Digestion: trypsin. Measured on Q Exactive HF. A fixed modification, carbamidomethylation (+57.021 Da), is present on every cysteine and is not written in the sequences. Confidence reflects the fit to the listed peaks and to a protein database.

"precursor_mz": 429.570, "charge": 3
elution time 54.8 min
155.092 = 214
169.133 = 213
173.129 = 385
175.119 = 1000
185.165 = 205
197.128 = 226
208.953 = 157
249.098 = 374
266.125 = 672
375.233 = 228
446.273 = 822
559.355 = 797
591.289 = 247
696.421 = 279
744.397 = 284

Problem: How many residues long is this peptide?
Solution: The peptide is 11 residues long.

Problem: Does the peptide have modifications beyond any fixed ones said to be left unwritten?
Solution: No reportable modification.

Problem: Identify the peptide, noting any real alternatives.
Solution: HQPVEHIASLR
Chance of being right: 0.99

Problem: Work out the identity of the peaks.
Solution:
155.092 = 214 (?)
169.133 = 213 (int. PV-28)
173.129 = 385 (?)
175.119 = 1000 (y1)
185.165 = 205 (?)
197.128 = 226 (int. PV)
208.953 = 157 (?)
249.098 = 374 (b2-17)
266.125 = 672 (b2)
375.233 = 228 (y3)
446.273 = 822 (y4)
559.355 = 797 (y5)
591.289 = 247 (b5)
696.421 = 279 (y6)
744.397 = 284 (?)